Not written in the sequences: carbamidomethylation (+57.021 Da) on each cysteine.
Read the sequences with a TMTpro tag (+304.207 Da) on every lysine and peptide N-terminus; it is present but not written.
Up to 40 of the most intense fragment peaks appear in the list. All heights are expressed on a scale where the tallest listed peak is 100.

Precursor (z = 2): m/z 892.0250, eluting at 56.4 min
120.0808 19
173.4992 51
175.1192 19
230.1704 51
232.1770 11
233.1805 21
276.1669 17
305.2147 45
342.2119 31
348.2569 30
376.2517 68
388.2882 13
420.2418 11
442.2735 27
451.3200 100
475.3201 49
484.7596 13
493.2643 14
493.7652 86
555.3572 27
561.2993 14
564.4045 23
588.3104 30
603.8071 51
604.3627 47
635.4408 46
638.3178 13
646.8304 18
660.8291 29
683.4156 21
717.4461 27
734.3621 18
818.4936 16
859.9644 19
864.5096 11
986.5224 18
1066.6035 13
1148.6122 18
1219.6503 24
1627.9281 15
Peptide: AVELTTNDAIK, firm, 99%
PTMs: only the fixed ones
Molecular formula: C66[13C]14H137N15[15N]4O25
Calculated monoisotopic mass: 1782.0384 Da
Source protein: Methionine synthase reductase (Mtrr, Q498R1)
Protein positions: 282-292
Measured neutral mass: 1782.035 Da
Order not fixed by the main ion series: N7-D8
Ion assignments: 451.3200: y1; 564.4045: y2; 635.4408: y3; 864.5096: y5; 1066.6035: y7; 376.2517: b1; 475.3201: b2; 604.3627: b3; 717.4461: b4; 818.4936: b5; 1148.6122: b8; 1219.6503: b9; 348.2569: a1; 305.2147: intact tag

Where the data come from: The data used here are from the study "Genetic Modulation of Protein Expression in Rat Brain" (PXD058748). Sampled organism(s): Rattus norvegicus. Experimental condition: material: whole brain. Digestion protease: trypsin. Spectra were acquired by HCD fragmentation; the instrument was Orbitrap Fusion.